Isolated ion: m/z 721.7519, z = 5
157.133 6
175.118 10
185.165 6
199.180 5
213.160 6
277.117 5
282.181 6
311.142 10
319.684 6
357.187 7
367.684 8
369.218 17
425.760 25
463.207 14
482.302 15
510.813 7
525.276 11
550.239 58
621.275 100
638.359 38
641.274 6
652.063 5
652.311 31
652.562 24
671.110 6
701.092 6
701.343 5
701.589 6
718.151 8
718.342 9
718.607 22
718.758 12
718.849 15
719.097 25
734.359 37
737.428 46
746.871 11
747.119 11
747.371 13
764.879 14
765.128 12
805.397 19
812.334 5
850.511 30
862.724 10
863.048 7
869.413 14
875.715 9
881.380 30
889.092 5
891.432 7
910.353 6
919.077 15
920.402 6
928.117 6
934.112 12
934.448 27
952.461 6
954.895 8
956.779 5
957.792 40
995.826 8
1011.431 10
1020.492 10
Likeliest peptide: KNNPAIVIIGNN(deam)GQIHYDHQNDGASQALASC(cam)QR
ID confidence: 60%
Also possible: KNNPAIVIIGNNGQIHYDHQN(deam)DGASQALASC(cam)QR 15%; KNNPAIVIIGN(deam)NGQIHYDHQNDGASQALASC(cam)QR 10%
Assigned peaks, taking the likeliest candidate: 175.118: y(1), 185.165: internal-IV-CO, 213.160: internal-IV, 282.181: internal-PAI, 311.142: y(5)++, 319.684: b(6)++, 357.187: b(3), 367.684: y(6)++, 369.218: b(7)++, 425.760: b(8)++, 463.207: y(3), 482.302: b(9)++, 510.813: b(10)++, 525.276: b(5), 550.239: y(4), 621.275: y(5), 638.359: b(6), 718.151: parent-H2O^5, 718.342: parent-NH3^5, 734.359: y(6), 737.428: b(7), 805.397: y(7), 850.511: b(8), 881.380: y(24)+++, 891.432: b(25)+++, 919.077: y(25)+++, 934.112: b(26)+++, 934.448: b(26)+++ M+1, 956.779: y(26)+++, 957.792: b(27)+++, 1020.492: y(9)

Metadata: The peptides come from proteins digested with trypsin. Fragmentation was done with HCD.